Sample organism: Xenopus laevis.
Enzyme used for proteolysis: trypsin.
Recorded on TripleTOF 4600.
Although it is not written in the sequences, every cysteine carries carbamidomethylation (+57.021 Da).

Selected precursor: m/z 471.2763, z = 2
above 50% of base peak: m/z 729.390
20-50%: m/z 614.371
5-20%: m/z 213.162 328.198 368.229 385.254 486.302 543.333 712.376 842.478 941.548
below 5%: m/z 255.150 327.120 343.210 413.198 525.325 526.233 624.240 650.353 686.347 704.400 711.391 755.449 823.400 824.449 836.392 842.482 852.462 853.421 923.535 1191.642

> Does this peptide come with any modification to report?
No, none to report.

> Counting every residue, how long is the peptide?
It has 9 residues.

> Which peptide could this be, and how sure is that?
VLDAGTPIR (confidence 99%)

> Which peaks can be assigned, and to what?
213.162 -> b2 | 368.229 -> y3-NH3 | 385.254 -> y3 | 486.302 -> y4 | 525.325 -> y5-H2O | 543.333 -> y5 | 614.371 -> y6 | 711.391 -> y7-H2O | 712.376 -> y7-NH3 | 729.390 -> y7 | 824.449 -> y8-H2O | 842.478 -> y8 | 941.548 -> precursor

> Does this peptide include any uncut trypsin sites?
Missed sites: 0.

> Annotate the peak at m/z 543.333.
The signal at m/z 543.333 is annotated y5: the last 5 residues (GTPIR), charge 1+.